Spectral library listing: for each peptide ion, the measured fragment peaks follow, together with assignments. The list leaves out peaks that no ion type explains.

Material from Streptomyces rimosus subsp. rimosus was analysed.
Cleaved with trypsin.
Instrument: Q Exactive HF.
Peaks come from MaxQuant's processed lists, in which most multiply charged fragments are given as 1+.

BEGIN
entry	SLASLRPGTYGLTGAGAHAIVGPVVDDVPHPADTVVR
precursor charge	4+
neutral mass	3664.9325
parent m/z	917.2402
peak_mz   Relative  Annotation
3192.652  48        b33+
2909.525  80        b30+
2576.354  603       b27+
2346.291  55        b25+
2247.229  242       b24+
2093.124  85        y20+
2051.106  345       b22+
1994.087  434       b21+
1956.064  98        y19+
1895.016  432       b20+
1885.022  119       y18+
1877.983  24        b20-NH3+
1867.019  103       y18-H2O+
1781.933  506       b19+
1771.939  164       y17+
1710.894  374       b18+
1692.886  24        b18-H2O+
1682.902  113       a18+
1672.869  225       y16+
1615.849  105       y15+
1573.836  231       b17+
1545.840  27        a17+
1502.796  33        b16+
1445.779  43        b15+
1419.725  63        y13+
1320.657  83        y12+
1231.178  36        b26++
1216.668  29        b12+
1205.633  81        y11+
1187.610  285       y11-H2O+
1146.618  42        y23++
1103.585  34        b11+
1090.606  117       y10+
991.535   999       y9+
894.483   235       y8+
877.461   62        y8-NH3+
876.467   21        y8-H2O+
757.422   753       y7+
660.373   23        y6+
642.358   48        y6-H2O+
628.381   48        b6+
543.290   38        b11-H2O++
526.255   37        internal PVVDD
474.305   95        y4+
429.199   22        internal VVDD
353.217   31        internal VGPV
330.130   51        internal VDD
254.150   26        b3-H2O+
END
Est. probability: 99%

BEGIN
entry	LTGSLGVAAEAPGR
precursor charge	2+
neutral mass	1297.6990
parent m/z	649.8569
peak_mz   Relative  Annotation
1084.573  406       y12+
940.524   213       y10+
827.438   999       y9+
770.418   232       y8+
671.348   858       y7+
600.310   345       y6+
529.275   98        y5+
400.230   257       y4+
359.193   119       b4+
341.183   239       b4-H2O+
329.193   174       y3+
312.166   78        y3-NH3+
298.140   273       internal EAP
270.179   55        internal LGV
254.149   139       b3-H2O+
246.109   79        internal TGS
228.098   77        internal TGS-H2O
215.139   185       b2+
197.129   106       b2-H2O+
187.145   214       a2+
175.119   320       y1+
158.093   100       y1-NH3+
112.087   54        imm. R-NH3
102.056   70        imm. E
END
Est. probability: 99%

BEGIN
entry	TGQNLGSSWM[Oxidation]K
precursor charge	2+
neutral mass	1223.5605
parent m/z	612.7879
peak_mz   Relative  Annotation
1048.489  89        y9-H2O+
938.442   194       y8+
874.439   274       y8-CH4SO+
824.405   153       y7+
760.402   164       y7-CH4SO+
711.313   675       y6+
654.294   73        y5+
647.315   443       y6-CH4SO+
590.290   83        y5-CH4SO+
567.258   81        y4+
480.223   107       y3+
401.180   107       b4+
384.152   119       b4-NH3+
294.148   262       y2+
287.135   119       b3+
230.150   84        y2-CH4SO+
159.092   74        imm. W
159.076   238       b2+
147.113   490       y1+
131.081   83        a2+
130.087   240       y1-NH3+
129.103   779       y1-H2O+
101.072   621       imm. Q
86.097    999       imm. L/I
END
Est. probability: 99%